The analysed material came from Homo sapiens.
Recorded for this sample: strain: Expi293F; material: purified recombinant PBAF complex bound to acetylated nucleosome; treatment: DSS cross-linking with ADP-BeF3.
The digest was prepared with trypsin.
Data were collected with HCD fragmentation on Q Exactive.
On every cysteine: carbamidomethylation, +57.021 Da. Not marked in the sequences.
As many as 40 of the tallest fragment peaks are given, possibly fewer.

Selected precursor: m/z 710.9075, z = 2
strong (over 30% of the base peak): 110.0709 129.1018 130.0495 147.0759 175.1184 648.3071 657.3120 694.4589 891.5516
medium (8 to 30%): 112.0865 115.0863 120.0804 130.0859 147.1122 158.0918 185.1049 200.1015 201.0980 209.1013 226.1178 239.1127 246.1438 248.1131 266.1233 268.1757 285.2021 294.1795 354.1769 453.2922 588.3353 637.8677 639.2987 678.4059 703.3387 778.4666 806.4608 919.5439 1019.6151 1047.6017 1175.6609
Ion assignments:
147.0759 → y1 +Q
246.1438 → y2 +V
285.2021 → b2 +KR
453.2922 → b4 +PA
678.4059 → b6 +PQ
806.4608 → b7 +Q
919.5439 → b8 +I
1047.6017 → b9 +Q
1175.6609 → b10 +Q
588.3353 → b10^2+
637.8677 → b11^2+ +V
130.0495 → y1-NH3
268.1757 → b2-NH3
778.4666 → a7
891.5516 → a8
354.1769 → int PQQ
112.0865 → imm(R-NH3)
Rank 1: KRPAPQQIQQVQ
Probability: 0.90
Modifications: none
Monoisotopic mass: 1419.7946 Da
Organism: Homo sapiens
Peptide ends: one end was not made by the enzyme
Order not shown by the fragments: K1-R2, P3-A4, P5-Q6